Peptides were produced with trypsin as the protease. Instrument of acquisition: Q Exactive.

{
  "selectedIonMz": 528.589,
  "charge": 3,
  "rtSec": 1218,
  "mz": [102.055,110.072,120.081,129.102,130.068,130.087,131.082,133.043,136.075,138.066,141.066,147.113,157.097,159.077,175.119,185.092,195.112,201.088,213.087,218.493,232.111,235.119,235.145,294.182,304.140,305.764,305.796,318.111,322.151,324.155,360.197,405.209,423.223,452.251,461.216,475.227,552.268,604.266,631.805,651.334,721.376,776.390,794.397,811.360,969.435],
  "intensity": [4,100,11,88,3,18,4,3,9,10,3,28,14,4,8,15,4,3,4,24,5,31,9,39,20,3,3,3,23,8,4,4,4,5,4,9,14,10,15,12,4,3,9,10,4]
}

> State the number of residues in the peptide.
13 residues.

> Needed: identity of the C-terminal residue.
Lysine, symbol K.

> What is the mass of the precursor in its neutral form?
Taking the proton mass 1.00728 off the m/z and then multiplying by 3 gives 1582.745 Da.

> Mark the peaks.
imm(E) 102.055, imm(H) 110.072, imm(F) 120.081, y(1)-H2O 129.102, y(1)-NH3 130.087, imm(C(cam)) 133.043, y(1) 147.113, a(2) 157.097, b(2) 185.092, PP internal 195.112, PH internal 235.119, y(2) 294.182, b(3)-H2O 304.140, b(3) 322.151, PPE internal 324.155, y(3)-H2O 405.209, y(3) 423.223, PPEK internal 452.251, HPPE internal 461.216, y(4) 552.268, y(10) 2+ 631.805, y(5) 651.334, y(6) 811.360

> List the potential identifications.
SPHPPEKC[Carbamidomethyl]VEEFK
Estimated probability: 99%

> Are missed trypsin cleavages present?
Total missed: 1 (after K7).